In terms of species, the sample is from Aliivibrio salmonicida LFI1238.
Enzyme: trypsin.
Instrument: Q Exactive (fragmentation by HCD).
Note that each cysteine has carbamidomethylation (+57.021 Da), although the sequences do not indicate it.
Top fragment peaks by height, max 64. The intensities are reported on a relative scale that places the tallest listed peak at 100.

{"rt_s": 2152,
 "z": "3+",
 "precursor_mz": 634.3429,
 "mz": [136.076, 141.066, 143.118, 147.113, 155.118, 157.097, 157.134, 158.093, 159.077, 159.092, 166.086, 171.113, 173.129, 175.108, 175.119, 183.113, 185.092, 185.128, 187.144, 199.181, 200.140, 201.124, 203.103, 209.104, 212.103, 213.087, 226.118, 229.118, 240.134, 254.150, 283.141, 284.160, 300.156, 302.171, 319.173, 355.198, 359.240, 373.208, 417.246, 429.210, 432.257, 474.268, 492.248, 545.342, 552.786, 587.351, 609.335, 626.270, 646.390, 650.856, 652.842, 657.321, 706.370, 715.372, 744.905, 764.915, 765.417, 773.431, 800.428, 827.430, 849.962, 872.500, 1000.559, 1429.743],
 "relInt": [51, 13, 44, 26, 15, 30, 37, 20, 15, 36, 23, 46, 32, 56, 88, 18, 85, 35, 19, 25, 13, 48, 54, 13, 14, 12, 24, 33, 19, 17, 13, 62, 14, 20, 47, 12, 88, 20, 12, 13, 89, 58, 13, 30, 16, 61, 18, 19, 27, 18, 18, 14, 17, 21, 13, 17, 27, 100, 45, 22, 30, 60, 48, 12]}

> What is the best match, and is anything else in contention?
TTVAVEGDKQVWIDALR
Est. probability: 99%

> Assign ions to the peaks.
143.118 [int. VA-CO]; 157.134 [int. AL-CO]; 158.093 [y1-NH3]; 159.092 [imm W]; 171.113 [int. VA]; 173.129 [int. TV-CO]; 175.108 [a2]; 175.119 [y1]; 183.113 [int. TV-H2O]; 185.092 [b2-H2O]; 185.128 [int. AL]; 201.124 [int. TV]; 203.103 [b2]; 229.118 [int. VE]; 284.160 [b3-H2O]; 300.156 [int. AVE]; 302.171 [b3]; 355.198 [b4-H2O]; 359.240 [y3]; 373.208 [b4]; 429.210 [int. GDKQ]; 474.268 [y4]; 587.351 [y5]; 650.856 [y11++]; 706.370 [y12-H2O++]; 715.372 [y12++]; 764.915 [y13++]; 765.417 [y13++ iso1]; 773.431 [y6]; 800.428 [y14++]; 849.962 [y15++]; 872.500 [y7]; 1000.559 [y8]; 1429.743 [y12]

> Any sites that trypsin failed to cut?
1, on the C-terminal side of K9.

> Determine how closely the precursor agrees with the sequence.
The calculated m/z comes out at 634.3424, for an error of +0.8 ppm.